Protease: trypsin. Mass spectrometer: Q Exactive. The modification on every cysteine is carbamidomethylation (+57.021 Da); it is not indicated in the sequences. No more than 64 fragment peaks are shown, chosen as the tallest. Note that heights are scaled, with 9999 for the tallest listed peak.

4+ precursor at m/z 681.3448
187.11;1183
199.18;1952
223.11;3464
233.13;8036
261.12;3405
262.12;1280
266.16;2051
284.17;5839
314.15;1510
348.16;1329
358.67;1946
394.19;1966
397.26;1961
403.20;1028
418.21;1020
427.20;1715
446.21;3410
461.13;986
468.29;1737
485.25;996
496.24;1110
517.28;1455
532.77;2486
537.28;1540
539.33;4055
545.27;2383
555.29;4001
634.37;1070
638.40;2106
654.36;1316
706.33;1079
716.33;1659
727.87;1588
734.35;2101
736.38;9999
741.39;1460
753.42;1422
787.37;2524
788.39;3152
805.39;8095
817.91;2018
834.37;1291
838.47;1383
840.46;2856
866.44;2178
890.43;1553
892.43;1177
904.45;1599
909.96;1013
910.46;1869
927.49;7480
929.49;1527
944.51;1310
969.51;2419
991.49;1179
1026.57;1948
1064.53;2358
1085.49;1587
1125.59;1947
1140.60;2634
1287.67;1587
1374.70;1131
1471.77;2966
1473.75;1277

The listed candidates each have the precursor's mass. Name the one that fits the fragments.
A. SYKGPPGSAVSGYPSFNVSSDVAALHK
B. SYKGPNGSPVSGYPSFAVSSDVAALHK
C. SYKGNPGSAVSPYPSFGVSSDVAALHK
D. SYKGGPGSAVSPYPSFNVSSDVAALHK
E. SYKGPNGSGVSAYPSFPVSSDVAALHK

Answer: D
Matching the b and y ions to the spectrum gives 15 for A, 9 for B, 9 for C, 22 for D and 9 for E.

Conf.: 99%
Matched peaks: 284.17 [y2], 397.26 [y3], 468.29 [y4], 539.33 [y5], 638.40 [y6], 753.42 [y7], 840.46 [y8], 927.49 [y9], 1026.57 [y10], 1140.60 [y11], 1287.67 [y12], 1374.70 [y13], 736.38 [y14++], 817.91 [y15++], 866.44 [y16++], 909.96 [y17++], 734.35 [b8], 805.39 [b9], 403.20 [b9++], 904.45 [b10], 991.49 [b11], 496.24 [b11++], 266.16 [y2-H2O], 910.46 [y9-NH3], 727.87 [y14-NH3++], 418.21 [b4-H2O], 716.33 [b8-H2O], 358.67 [b8-H2O++], 787.37 [b9-H2O], 394.19 [b9-H2O++], 223.11 [a2], 187.11 [internal-VS], 233.13 [internal-PY-CO], 261.12 [internal-PY], 348.16 [internal-SPY], 446.21 [internal-PSFN], 545.27 [internal-PSFNV]